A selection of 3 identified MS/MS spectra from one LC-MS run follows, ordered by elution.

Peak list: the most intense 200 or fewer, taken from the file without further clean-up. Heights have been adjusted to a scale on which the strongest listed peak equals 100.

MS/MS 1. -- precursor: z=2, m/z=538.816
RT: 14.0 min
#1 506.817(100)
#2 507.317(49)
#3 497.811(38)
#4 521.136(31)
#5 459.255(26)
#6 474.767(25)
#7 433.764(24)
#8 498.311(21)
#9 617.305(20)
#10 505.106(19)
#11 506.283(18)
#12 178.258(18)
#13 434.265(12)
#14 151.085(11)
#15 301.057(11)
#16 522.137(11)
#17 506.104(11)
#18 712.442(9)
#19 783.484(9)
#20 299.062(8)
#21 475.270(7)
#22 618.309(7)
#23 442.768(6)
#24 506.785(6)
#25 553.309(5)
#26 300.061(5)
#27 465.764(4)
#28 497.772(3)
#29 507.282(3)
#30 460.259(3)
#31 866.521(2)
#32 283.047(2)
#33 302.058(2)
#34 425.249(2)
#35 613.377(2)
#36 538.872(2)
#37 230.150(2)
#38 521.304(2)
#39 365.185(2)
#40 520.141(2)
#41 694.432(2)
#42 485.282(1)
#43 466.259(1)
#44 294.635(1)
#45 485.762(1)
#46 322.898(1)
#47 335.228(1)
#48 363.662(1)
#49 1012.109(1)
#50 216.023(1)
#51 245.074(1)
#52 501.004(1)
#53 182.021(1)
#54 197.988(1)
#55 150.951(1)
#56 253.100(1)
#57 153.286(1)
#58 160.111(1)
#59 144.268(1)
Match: RTLNKVAM[Oxidation]K
Match probability: 0.90
PTMs: oxidation on M8; Chemical formula: C45H85N15O13S; Share of listed intensity explained: 32%; Bond coverage: 5 of 8
Fragment matches:
mz,ion
365.185,y3
485.282,b4
613.377,b5
712.442,b6
783.484,b7
465.764,b8^2+
230.150,y2-CH4SO
694.432,b6-H2O
866.521,b8-CH4SO
506.817,p-CH4SO^2+
507.317,p-CH4SO^2+ 13C

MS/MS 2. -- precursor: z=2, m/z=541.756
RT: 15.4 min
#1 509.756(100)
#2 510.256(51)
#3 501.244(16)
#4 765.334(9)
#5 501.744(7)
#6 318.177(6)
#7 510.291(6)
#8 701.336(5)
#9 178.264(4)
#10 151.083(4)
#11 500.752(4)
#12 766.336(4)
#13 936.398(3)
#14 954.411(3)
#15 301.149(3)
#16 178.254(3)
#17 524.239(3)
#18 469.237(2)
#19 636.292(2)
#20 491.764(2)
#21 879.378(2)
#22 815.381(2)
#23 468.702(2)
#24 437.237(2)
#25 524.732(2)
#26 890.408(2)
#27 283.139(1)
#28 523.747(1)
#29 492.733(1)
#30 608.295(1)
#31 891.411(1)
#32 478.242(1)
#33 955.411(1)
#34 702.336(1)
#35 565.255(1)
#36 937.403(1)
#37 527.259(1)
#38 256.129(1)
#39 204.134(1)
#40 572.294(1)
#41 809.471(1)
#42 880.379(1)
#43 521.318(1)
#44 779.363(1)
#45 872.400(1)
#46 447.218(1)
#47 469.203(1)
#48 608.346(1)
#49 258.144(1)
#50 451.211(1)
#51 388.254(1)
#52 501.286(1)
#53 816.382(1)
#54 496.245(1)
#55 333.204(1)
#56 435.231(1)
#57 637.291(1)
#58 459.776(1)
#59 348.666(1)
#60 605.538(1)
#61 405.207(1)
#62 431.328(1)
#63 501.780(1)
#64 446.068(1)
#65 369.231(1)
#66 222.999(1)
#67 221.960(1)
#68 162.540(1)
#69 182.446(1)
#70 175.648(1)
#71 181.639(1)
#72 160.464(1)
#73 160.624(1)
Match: RM[Oxidation]FNAENGK
Match probability: 0.90
PTMs: oxidation on M2; Chemical formula: C44H71N15O15S; Share of listed intensity explained: 72%; Bond coverage: 7 of 8
Fragment matches:
mz,ion
204.134,y2
318.177,y3
447.218,y4
779.363,y7
451.211,b3
565.255,b4
636.292,b5
765.334,b6
879.378,b7
936.398,b8
468.702,b8^2+
301.149,y3-NH3
572.294,b5-CH4SO
701.336,b6-CH4SO
815.381,b7-CH4SO
872.400,b8-CH4SO
608.295,a5
509.756,p-CH4SO^2+
469.203,b8^2+ 13C
510.256,p-CH4SO^2+ 13C
637.291,b5 13C
702.336,b6-CH4SO 13C
766.336,b6 13C
816.382,b7-CH4SO 13C
880.379,b7 13C
937.403,b8 13C

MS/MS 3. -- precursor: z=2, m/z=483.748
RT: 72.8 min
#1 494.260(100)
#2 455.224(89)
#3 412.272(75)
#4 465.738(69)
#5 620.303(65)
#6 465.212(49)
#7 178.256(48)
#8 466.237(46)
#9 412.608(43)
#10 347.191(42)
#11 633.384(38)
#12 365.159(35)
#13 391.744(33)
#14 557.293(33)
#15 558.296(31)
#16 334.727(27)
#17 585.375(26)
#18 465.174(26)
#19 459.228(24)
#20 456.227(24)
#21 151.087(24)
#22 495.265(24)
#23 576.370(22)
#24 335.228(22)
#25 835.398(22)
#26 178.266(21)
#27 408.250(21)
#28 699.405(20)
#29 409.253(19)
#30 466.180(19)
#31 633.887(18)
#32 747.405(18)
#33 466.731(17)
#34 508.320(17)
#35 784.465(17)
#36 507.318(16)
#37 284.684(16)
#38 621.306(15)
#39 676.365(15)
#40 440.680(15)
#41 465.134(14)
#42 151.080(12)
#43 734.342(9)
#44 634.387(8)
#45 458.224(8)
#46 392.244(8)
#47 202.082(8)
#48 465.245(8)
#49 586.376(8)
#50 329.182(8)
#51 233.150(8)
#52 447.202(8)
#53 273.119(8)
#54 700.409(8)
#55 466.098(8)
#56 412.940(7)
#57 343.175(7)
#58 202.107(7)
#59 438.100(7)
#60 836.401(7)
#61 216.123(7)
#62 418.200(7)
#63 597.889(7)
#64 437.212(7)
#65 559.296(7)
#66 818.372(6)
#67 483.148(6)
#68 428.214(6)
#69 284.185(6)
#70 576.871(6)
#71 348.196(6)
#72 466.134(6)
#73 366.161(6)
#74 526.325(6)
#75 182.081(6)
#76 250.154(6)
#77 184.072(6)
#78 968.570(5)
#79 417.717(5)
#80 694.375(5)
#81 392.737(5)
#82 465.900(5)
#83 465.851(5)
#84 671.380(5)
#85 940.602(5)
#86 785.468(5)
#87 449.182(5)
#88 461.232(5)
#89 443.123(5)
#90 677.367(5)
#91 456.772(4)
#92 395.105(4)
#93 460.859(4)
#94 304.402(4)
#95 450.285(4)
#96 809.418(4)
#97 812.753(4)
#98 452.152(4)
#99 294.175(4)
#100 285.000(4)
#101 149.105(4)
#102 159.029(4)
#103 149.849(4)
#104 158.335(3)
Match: NSASIFNTL
Match probability: 0.99
PTMs: none; Chemical formula: C42H67N11O15; Share of listed intensity explained: 29%; Bond coverage: 6 of 8
Fragment matches:
mz,ion
233.150,y2
347.191,y3
494.260,y4
694.375,y6
202.082,b2
273.119,b3
620.303,b6
734.342,b7
835.398,b8
329.182,y3-H2O
676.365,y6-H2O
747.405,y7-H2O
184.072,b2-H2O
455.224,b5-H2O
818.372,b8-NH3
348.196,y3 13C
456.227,b5-H2O 13C
495.265,y4 13C
621.306,b6 13C
677.367,y6-H2O 13C
836.401,b8 13C

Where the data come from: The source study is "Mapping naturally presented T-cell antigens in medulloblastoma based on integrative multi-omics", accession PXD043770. Species of origin: Homo sapiens. Immunopeptidomics atlas of medulloblastoma: HLA class I and class II peptides were immunoprecipitated from tumors of patients and sequenced by LC-MS/MS to find tumor-associated antigens, compared against a benign immunopeptidome database and integrated with transcriptomic and epigenetic data. Each tumor gives HLA class I and, for some, class II eluates, often with repeated injections. Sample details: material: brain tumor tissue; clinical group: medulloblastoma; extract: HLA class I immunoprecipitation (W6/32). The experiment did not involve protease digestion of the sample. Instrument: Orbitrap Fusion Lumos; fragmentation: CID.